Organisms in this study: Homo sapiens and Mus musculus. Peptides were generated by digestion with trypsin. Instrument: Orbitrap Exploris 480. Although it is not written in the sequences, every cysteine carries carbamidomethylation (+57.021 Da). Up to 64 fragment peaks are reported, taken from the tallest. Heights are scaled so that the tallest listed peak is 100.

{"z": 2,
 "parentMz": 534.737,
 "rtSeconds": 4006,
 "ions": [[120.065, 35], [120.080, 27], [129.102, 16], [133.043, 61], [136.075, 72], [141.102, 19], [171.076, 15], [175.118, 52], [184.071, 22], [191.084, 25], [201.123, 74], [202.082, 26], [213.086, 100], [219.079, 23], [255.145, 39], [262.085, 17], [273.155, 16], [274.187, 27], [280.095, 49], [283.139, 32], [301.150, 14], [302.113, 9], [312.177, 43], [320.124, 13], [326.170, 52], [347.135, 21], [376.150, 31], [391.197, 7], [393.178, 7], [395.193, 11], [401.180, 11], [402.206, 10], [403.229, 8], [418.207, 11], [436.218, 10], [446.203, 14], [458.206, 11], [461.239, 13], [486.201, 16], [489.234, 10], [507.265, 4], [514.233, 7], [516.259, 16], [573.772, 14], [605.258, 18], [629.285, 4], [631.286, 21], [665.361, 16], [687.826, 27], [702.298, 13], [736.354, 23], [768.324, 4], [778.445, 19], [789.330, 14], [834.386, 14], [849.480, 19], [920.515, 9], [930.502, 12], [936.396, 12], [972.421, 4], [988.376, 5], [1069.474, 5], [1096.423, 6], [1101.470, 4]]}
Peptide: GGSVYPDICT - near certain
Modifications: only the fixed ones | Matched intensity: 36% | Peptide ends: one end was not made by the enzyme
Interpreted peaks: y1 = 120.065 | y2 = 280.095 | y3 = 393.178 | y5 = 605.258 | y6 = 768.324 | b3 = 202.082 | b4 = 301.150 | y2-H2O = 262.085 | b3-H2O = 184.071 | b4-H2O = 283.139 | b5-H2O = 446.203 | a4 = 273.155 | int(PDI) = 326.170 | int(YPD) = 376.150 | int(PDIC) = 486.201 | int(YPDI) = 489.234 | imm(C(cam)) = 133.043 | imm(Y) = 136.075